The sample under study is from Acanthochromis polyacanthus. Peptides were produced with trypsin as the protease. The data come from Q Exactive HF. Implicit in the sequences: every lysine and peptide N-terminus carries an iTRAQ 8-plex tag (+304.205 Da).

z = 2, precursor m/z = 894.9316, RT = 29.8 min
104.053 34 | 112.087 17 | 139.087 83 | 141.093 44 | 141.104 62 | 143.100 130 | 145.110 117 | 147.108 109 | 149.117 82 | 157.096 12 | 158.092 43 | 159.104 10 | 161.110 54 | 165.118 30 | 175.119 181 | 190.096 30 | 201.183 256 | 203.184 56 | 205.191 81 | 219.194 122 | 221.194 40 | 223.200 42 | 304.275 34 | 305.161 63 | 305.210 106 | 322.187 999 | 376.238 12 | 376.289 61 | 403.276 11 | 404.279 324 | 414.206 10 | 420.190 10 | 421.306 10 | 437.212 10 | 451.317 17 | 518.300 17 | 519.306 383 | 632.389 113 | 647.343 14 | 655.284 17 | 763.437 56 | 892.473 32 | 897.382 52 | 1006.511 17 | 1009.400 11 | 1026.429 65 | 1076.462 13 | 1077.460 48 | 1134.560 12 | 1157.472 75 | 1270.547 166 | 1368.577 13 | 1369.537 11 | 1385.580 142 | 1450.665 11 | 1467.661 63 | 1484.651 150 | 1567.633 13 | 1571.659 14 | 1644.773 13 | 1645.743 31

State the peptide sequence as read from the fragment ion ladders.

Precursor m/z 894.9316, charge 2+, neutral mass 1787.849 Da.

y series | from C-terminus | start H2O + H+ (19.018):
y1 175.119: +156.101 = R
y2 322.187: +147.068 = F
y3 437.212: +115.025 = D
y5 655.284: +218.072 = a gap that could be A + M(+15.99), or M + S
y7 897.382: +242.098 = a gap that could be N + Q
y8 1026.429: +129.047 = E
y9 1157.472: +131.043 = M
y10 1270.547: +113.075 = L/I
y11 1385.580: +115.033 = D
From the end of the y ladder to the whole peptide (MH+): 403.28 = V with the terminal +304.21

b series read N-terminus first; origin at a proton (1.007):
b1 404.279: +403.272 = V with the terminal +304.21
b2 519.306: +115.027 = D
b3 632.389: +113.083 = L/I
b4 763.437: +131.048 = M
b5 892.473: +129.036 = E
b6 1006.511: +114.038 = N
b7 1134.560: +128.049 = Q
b(n) 1467.661: +333.101 = a gap that could be M(+15.99) + W
From: last b ion; to: whole peptide (MH+ - H2O); difference: 303.18 = a gap that could be F + R

Partial sequence: VDLMENQ(218.072 Da)DFR. Each L may be isoleucine.

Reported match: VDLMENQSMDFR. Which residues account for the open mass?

SM accounts for the 218.072 gap (calc. 218.073).
Peptide mass: 1787.849 Da (calculated).

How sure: 99%
Ion assignments: y2 at 322.187, b2 at 519.306, b1 at 404.279, y1 at 175.119, y10 at 1270.547, y11 at 1385.580, b3 at 632.389, tag ion at 305.210, y9 at 1157.472, y8 at 1026.429, y2-17 at 305.161, b10 at 1467.661, a1 at 376.289, b4 at 763.437, y7 at 897.382, y1-17 at 158.092, imm. M at 104.053, b5 at 892.473, y5 at 655.284, imm. R-17 at 112.087, b6 at 1006.511, b7 at 1134.560, y8-17 at 1009.400, b10-17 at 1450.665, y3 at 437.212, y3-17 at 420.190